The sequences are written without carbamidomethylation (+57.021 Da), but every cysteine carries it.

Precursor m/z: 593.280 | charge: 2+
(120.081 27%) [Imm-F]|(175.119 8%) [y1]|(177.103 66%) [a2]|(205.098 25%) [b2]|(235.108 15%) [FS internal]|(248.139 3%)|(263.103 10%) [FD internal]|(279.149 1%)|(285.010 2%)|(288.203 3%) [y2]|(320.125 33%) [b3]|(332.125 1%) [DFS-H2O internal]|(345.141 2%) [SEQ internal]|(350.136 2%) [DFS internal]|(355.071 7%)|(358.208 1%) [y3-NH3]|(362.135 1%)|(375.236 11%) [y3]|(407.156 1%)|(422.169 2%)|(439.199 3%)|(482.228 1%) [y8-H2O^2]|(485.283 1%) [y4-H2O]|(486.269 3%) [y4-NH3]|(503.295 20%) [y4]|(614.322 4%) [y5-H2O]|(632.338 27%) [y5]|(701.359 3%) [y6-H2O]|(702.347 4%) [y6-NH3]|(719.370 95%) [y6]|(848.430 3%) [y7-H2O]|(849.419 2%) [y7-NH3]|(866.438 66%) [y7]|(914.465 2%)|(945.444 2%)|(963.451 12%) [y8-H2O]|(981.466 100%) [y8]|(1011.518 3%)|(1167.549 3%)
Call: GFDFSEQSIR [confident]
Modifications: none
Chemical formula: C52H76N14O18
Share of listed intensity explained: 95%
Cleavages seen: 8 of 9
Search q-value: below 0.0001
Source protein: Protein lifeguard 1 isoform X1 (LOC113498048, A0A7E5VZH3)
Species: Trichoplusia ni
Measured neutral mass: 1184.545 Da

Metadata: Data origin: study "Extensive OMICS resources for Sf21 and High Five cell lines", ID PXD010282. The study's record names Spodoptera frugiperda and Trichoplusia ni. Sample conditions: strain: High Five; material: cells; extract: tryptic peptides, high pH reversed-phase prefractionated; method: MaxQuant Andromeda peak list, HCD FTMS. Digested with trypsin. Peaks come from MaxQuant's processed lists, in which most multiply charged fragments are given as 1+.